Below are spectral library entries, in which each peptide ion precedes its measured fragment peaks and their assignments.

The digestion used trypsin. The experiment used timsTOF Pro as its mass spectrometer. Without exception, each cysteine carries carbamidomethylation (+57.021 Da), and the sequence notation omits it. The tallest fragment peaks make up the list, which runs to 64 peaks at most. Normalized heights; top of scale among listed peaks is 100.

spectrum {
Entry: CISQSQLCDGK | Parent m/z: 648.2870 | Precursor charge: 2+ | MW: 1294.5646
216.102: 6
228.110: 5
246.124: 59 "a2"
274.120: 5 "b2"
276.151: 4
319.159: 8 "y3"
335.097: 5
343.140: 9 "b3-H2O"
361.151: 12 "b3"
372.225: 5
373.180: 5
378.141: 5
380.119: 4
409.712: 5
414.222: 8
422.205: 6
432.209: 8
461.177: 5 "y4-H2O"
471.203: 4 "b4-H2O"
472.209: 5
478.073: 4
479.191: 31 "y4"
489.176: 4
489.212: 6 "b4"
508.749: 6
529.240: 4
531.305: 6
541.752: 5
558.245: 6
563.737: 5
573.725: 5
575.276: 58
576.316: 4
578.244: 5
583.258: 5
591.271: 10
592.276: 32 "y5"
604.299: 14
609.705: 5
631.751: 5
638.749: 5
676.299: 4
703.300: 24 "y6-NH3"
720.335: 9 "y6"
721.261: 4
732.361: 17
745.380: 7
746.394: 5
761.375: 6
801.384: 6
807.367: 94 "y7"
817.360: 6
845.441: 9
860.403: 9
919.402: 5
935.427: 17 "y8"
988.473: 7
1005.431: 7 "y9-NH3"
1022.453: 100 "y9"
1022.522: 9
1066.534: 4
1133.396: 5
1135.537: 12 "y10"
1148.499: 6
}
Confidence: near certain

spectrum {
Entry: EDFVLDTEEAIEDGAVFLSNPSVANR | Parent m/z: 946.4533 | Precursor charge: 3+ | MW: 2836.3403
322.698: 4
358.158: 4 "int IED"
360.196: 7 "y3"
392.141: 3 "b3"
445.203: 4
459.269: 7 "y4"
462.229: 5
473.200: 8 "b4-H2O"
491.213: 16 "b4"
547.303: 3
559.272: 3
586.284: 6 "b5-H2O"
589.781: 4
601.263: 7
604.297: 17 "b5"
631.792: 3
641.278: 4
643.350: 100 "y6"
645.406: 4
688.312: 4
712.380: 3
719.322: 14 "b6"
732.347: 7
745.322: 3
757.390: 45 "y7"
773.337: 5
784.338: 3
785.377: 10
788.886: 5
800.356: 4
802.389: 4
817.860: 23
820.381: 7 "b7"
827.396: 3 "y8-NH3"
844.424: 75 "y8"
915.417: 4
921.056: 3
930.890: 3
931.414: 6 "b8-H2O"
944.504: 4
949.411: 6 "b8"
956.409: 3
957.513: 29 "y9"
988.461: 5
998.970: 5
1077.311: 4
1078.458: 3 "b9"
1104.578: 59 "y10"
1104.712: 4
1117.520: 4 "y21(2+)"
1130.487: 7
1149.488: 4 "b10"
1150.494: 9
1166.572: 4
1203.643: 23 "y11"
1262.582: 11 "b11"
1563.667: 17 "b14"
1715.755: 8 "b16-H2O"
1733.772: 48 "b16"
1845.823: 5
1880.844: 45 "b17"
1993.923: 14 "b18"
2080.962: 14 "b19"
2820.299: 36
}
Confidence: near certain

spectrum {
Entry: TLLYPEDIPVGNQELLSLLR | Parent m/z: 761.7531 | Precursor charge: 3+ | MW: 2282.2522
288.200: 7 "y2"
296.119: 5
328.222: 24 "b3"
342.128: 15 "int PED"
401.289: 6 "y3"
425.243: 5
427.221: 17
455.211: 9 "int PEDI"
463.289: 4 "a4"
463.784: 5
488.316: 18 "y4"
491.287: 11 "b4"
493.240: 4
496.252: 9 "int PVGNQ"
505.189: 9 "int YPED"
509.146: 4
525.797: 8
529.779: 4
542.251: 6
559.929: 5
566.215: 4
601.400: 43 "y5"
610.974: 4
618.276: 8
625.292: 18 "int PVGNQE"
634.343: 5
646.260: 5
651.335: 5 "int PEDIPV"
653.339: 6
673.274: 6
691.307: 6
709.926: 4
714.486: 31 "y6"
714.506: 4
748.349: 4
764.418: 6
782.434: 6
783.420: 6
796.391: 4
807.924: 4
814.397: 4 "b7-H2O"
832.406: 20 "b7"
843.528: 37 "y7"
870.154: 4
876.824: 5
884.728: 5
888.487: 4 "y16-NH3(2+)"
896.990: 20 "y16(2+)"
904.503: 11
905.329: 6
945.493: 19 "b8"
950.451: 11
954.557: 6 "y8-NH3"
971.584: 18 "y8"
979.520: 6
1100.505: 7
1123.510: 4
1142.656: 8 "y10"
1143.645: 14
1241.726: 14 "y11"
1320.751: 10 "y12-H2O"
1338.773: 100 "y12"
1792.969: 45 "y16"
2071.207: 10
}
Confidence: near certain

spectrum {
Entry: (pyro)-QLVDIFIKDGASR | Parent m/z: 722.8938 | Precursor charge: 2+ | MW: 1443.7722
324.192: 2 "b3"
351.180: 1
376.186: 1 "int DIF"
390.211: 2 "y4"
393.210: 2
439.219: 8 "b4"
441.222: 1
488.210: 3 "y5-NH3"
503.786: 6 "y9(2+)"
505.235: 15 "y5"
524.309: 5 "a5"
526.203: 1
552.299: 9 "b5"
561.305: 2 "y10(2+)"
591.315: 1
591.781: 1
605.248: 2
610.838: 6 "y11(2+)"
619.262: 1
633.327: 11 "y6"
651.292: 1
693.290: 1
699.371: 1 "b6"
701.328: 1
701.375: 3
701.786: 1
706.294: 1
714.386: 3 "precursor-NH3(2+)"
715.220: 1
746.415: 10 "y7"
808.296: 1
812.453: 2 "b7"
875.468: 1 "y8-H2O"
893.479: 16 "y8"
1006.576: 1 "y9"
1020.355: 1
1055.569: 1 "b9"
1074.541: 1
1444.775: 100 "precursor"
1446.781: 20
}
Confidence: near certain

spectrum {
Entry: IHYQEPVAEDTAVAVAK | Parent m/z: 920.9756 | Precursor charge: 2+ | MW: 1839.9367
251.147: 3 "b2"
414.213: 4 "b3"
421.173: 1 "int YQE"
542.271: 3 "b4"
558.226: 1 "int HYQE"
643.319: 1 "a5"
668.808: 2 "b12-H2O(2+)"
671.313: 11 "b5"
762.868: 1 "b14(2+)"
774.432: 1 "y8"
864.431: 6 "y16(2+)"
938.474: 1 "b8"
1170.632: 7 "y12"
1283.580: 1 "b11"
1299.677: 2 "y13"
1427.739: 1 "y14"
1453.692: 2 "b13"
1524.730: 3 "b14"
1590.802: 5 "y15"
1727.859: 8 "y16"
1823.919: 2
1840.938: 100 "precursor"
2762.313: 1
}
Confidence: near certain